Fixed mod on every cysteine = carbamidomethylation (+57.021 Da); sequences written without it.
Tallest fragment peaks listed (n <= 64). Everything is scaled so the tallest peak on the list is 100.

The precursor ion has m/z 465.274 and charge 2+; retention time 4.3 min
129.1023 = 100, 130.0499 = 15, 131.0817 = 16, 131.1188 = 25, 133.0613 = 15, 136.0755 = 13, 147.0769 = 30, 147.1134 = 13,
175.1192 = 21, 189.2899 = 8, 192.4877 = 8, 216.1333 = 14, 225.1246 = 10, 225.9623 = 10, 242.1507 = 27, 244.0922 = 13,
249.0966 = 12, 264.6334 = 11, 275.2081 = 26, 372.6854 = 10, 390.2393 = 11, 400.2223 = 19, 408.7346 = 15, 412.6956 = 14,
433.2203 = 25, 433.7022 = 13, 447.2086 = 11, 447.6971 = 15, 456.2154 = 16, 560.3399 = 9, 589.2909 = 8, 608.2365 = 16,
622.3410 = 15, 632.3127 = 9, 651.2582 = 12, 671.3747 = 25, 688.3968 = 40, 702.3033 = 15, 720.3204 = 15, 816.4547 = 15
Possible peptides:
  IQQAVDKK, 99%
Modifications: none
Chemical formula: C40H72N12O13
Matched intensity: 43%
Bonds covered: 6 of 7
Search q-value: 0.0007
Neutral mass: 928.533 Da
Ion assignments:
ion	m/z
y1-H2O	129.10
y6	688.40
b2	242.15
y2	275.21
y6-NH3	671.37
y7-NH3²⁺	400.22
y7	816.45
y7²⁺	408.73
y1	147.11
y3	390.24
b2-NH3	225.12
y5	560.34

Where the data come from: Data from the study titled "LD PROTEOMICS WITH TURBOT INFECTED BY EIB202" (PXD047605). The specimen is from Scophthalmus maximus. Liver homogenised in sucrose buffer, lipid droplets purified by ultracentrifugation and washing, proteins extracted; 4D label-free LC-MS/MS on Q Exactive HF. Sample conditions: material: liver lipid droplets; time: 48 hours post-injection; treatment: PBS injection (control). The protease here was trypsin. MS/MS on Q Exactive HF, fragmentation by HCD.